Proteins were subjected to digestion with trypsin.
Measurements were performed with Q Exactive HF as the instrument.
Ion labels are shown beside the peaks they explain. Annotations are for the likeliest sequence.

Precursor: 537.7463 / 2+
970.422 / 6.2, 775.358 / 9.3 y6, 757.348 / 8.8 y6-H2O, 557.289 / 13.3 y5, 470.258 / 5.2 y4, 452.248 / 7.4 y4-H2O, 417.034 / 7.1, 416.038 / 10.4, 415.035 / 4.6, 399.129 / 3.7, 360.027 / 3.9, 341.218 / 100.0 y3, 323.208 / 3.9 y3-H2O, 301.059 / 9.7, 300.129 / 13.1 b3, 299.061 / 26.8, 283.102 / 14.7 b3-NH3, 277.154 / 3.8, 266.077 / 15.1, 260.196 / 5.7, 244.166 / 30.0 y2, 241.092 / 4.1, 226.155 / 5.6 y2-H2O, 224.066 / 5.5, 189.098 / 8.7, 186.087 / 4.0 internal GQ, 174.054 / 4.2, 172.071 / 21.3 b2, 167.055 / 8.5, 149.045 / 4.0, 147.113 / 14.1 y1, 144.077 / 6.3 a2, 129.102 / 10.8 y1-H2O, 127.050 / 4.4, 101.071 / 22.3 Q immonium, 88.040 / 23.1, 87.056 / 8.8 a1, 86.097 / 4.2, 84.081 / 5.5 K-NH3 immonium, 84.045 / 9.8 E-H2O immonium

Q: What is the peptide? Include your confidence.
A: NGQW[+31.9898]SEPPK
Assignment confidence: probable

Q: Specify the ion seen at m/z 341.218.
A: Peak at m/z 341.218, assigned y3: the last 3 residues (PPK), charge 1+.

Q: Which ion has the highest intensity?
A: The identity of the m/z 341.218 peak is y3: the last 3 residues (PPK), charge 1+.

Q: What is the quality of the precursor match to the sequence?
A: +0.2 ppm, based on a calculated m/z of 537.7462.

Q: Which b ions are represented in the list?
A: b2 and b3.